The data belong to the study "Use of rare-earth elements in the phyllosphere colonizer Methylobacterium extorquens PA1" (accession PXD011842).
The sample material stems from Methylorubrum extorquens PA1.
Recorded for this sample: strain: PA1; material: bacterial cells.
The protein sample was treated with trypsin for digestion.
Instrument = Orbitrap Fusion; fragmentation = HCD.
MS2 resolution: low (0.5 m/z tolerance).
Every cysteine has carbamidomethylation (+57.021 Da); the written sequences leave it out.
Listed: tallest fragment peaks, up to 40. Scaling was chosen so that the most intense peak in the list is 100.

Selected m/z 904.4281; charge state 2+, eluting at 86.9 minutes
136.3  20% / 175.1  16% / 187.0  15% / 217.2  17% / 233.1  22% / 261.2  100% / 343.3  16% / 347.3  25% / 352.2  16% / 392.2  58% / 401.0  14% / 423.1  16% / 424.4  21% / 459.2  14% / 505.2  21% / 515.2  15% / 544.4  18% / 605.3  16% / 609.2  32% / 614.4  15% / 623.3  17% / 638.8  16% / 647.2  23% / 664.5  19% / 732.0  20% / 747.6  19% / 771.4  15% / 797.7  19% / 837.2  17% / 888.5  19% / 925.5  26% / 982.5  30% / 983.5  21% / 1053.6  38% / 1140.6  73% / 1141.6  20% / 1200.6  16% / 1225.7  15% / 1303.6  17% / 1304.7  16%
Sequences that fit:
* LFMIYSAGNFIECSR (near certain, 99%)
Formula: C81H122N20O23S2
Calculated monoisotopic mass: 1806.8433 Da
Bond coverage: 9 of 14
Observed mass: 1806.842 Da
Stretches of unproven order: L1-F2, N9-F10, I11-S14
Fragment matches:
mz,ion
261.2,b2
1140.6,y10
392.2,b3
1053.6,y9
982.5,y8
925.5,y7
233.1,a2
983.5,y8 13C
505.2,b4
136.3,immonium Y
1141.6,y10 13C
664.5,y5
1303.6,y11
1304.7,y11 13C
175.1,y1